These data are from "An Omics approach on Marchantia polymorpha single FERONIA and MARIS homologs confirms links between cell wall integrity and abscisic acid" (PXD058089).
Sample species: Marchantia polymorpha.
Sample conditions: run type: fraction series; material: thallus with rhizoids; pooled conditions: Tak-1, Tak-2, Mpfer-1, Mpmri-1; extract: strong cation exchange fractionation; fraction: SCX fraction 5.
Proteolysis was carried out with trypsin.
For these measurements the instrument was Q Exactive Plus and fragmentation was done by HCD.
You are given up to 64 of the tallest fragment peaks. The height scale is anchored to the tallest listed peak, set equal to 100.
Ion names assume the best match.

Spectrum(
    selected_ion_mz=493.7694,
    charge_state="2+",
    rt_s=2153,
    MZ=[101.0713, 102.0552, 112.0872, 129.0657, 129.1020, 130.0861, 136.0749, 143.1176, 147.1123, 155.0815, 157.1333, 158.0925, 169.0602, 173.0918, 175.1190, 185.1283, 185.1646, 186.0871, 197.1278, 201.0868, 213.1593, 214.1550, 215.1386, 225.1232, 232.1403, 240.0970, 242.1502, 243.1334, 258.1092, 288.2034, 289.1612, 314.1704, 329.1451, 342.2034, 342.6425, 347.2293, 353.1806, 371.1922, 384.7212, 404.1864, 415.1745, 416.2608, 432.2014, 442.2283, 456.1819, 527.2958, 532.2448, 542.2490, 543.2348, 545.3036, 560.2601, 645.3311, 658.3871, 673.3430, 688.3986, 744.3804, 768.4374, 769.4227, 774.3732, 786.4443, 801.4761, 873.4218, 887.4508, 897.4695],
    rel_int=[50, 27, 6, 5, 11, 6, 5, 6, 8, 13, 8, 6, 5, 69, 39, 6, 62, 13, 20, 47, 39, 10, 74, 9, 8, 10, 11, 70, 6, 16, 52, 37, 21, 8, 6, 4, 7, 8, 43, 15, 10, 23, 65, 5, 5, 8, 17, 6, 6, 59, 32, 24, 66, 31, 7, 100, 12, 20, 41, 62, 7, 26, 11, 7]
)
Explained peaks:
- 175.1190: y(1) +R
- 288.2034: y(2) +L
- 416.2608: y(3) +Q
- 545.3036: y(4) +E
- 658.3871: y(5) +L
- 786.4443: y(6) +Q
- 201.0868: b(2) +AE
- 329.1451: b(3) +Q
- 442.2283: b(4) +L
- 158.0925: y(1)-NH3
- 527.2958: y(4)-H2O
- 768.4374: y(6)-H2O
- 769.4227: y(6)-NH3
- 384.7212: y(6)-H2O 2+
- 897.4695: y(7)-H2O
- 173.0918: a(2)
- 353.1806: int. EQL-H2O
- 371.1922: int. EQL
- 101.0713: Q immonium
- 102.0552: E immonium
- 112.0872: R-NH3 immonium
Sequence: AEQLEQLR 99%
Formula: C41H71N13O15; Explained intensity: 40%; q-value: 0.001; Observed mass: 985.524 Da; Order taken from the database: A1-E2